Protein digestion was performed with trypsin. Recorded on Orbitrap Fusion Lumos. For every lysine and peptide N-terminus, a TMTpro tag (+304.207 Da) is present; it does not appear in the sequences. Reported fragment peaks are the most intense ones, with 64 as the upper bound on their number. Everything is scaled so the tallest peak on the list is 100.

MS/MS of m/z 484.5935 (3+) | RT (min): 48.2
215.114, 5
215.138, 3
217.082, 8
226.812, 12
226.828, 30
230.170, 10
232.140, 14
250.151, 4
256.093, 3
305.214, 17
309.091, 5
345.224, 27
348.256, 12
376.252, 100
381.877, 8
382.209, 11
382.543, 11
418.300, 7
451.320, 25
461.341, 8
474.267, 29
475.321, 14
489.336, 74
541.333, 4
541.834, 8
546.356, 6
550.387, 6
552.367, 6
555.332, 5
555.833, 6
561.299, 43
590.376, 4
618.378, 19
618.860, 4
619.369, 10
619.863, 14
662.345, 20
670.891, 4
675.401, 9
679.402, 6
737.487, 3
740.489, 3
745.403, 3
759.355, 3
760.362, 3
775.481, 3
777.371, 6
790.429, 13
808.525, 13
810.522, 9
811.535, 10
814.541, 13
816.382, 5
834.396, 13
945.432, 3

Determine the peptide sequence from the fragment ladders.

With m/z 484.5935 and charge 3+, the precursor has a neutral mass of 1450.759 Da.

y ladder from the C-terminus, baseline water + proton = 19.018:
y2 232.140: +213.122 = a gap that could be G + R, or N + V
y3 345.224: +113.084 = L/I
y4 474.267: +129.043 = E
y5 561.299: +87.032 = S
y6 662.345: +101.046 = T
y7 777.371: +115.026 = D
y8 834.396: +57.025 = G
Spacing between the final y ion and MH+: 617.37 = an open gap

b ladder, read from the N-terminal end, beginning with a proton (1.007):
b1 376.252: +375.245 = A with the terminal +304.21
b2 489.336: +113.084 = L/I
b3 618.378: +129.042 = E
b4 675.401: +57.023 = G
b5 790.429: +115.028 = D

What the steps support is ALEGDTSEL<213.122>; they leave the rest open. L is written for L/I.

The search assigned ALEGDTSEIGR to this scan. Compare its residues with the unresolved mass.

GR weighs 213.123, for the gap of 213.122.
Total: 1450.759 Da calculated, 1450.759 Da from the precursor.

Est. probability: 0.99
Annotation: y(2) +GR 232.14, y(3) +I 345.22, y(4) +E 474.27, y(5) +S 561.30, y(6) +T 662.35, y(7) +D 777.37, y(8) +G 834.40, b(1) +A 376.25, b(2) +L 489.34, b(3) +E 618.38, b(4) +G 675.40, b(5) +D 790.43, y(2)-NH3 215.11, y(8)-H2O 816.38, y(9)-H2O 945.43, a(1) 348.26, a(2) 461.34, internal DT 217.08, cleaved tag 305.21